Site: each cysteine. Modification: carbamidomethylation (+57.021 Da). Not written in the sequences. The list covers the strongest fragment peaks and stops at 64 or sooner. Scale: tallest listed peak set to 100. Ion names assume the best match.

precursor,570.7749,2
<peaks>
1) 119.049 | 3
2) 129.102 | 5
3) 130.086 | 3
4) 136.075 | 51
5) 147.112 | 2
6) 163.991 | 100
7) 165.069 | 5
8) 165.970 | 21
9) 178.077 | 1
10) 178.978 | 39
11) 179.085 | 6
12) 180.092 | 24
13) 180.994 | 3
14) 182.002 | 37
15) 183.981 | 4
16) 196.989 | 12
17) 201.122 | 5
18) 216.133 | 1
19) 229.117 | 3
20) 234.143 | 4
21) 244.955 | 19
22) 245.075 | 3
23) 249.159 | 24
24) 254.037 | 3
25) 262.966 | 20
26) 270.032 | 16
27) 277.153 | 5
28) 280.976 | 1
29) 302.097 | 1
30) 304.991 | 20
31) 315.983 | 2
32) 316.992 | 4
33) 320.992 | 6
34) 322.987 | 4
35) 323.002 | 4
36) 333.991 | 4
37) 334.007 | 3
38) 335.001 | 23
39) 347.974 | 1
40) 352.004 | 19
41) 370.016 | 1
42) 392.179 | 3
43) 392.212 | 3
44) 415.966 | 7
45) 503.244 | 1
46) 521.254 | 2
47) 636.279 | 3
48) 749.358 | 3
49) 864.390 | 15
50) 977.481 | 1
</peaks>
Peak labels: 129.102 -> y1-H2O, 130.086 -> y1-NH3, 136.075 -> imm. Y, 147.112 -> y1, 216.133 -> y2-H2O, 234.143 -> y2, 249.159 -> a2, 277.153 -> b2, 302.097 -> DEG internal, 392.179 -> b3, 392.212 -> y4, 503.244 -> y5-H2O, 521.254 -> y5, 636.279 -> y6, 749.358 -> y7, 864.390 -> y8, 977.481 -> y9
Best candidate: YLDIDEGTSK - near certain, 99%
Modifications: none
Formula: C49H77N11O20
Calculated monoisotopic mass: 1139.5346 Da
Error: +0.5 ppm
Explained intensity: 23%
Cleavages seen: 8 of 9
Observed mass: 1139.535 Da
Residues whose order the peaks leave open: G7-T8

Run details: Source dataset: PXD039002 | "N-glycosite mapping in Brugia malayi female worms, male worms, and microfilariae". Source organism: Brugia malayi. Experimental condition: material: whole worms; time: adult female; treatment: PNGase F deglycosylation in 18O water; extract: total tryptic peptides (no enrichment). Digestion protease: trypsin. The instrument was Q Exactive, and the fragmentation method was HCD.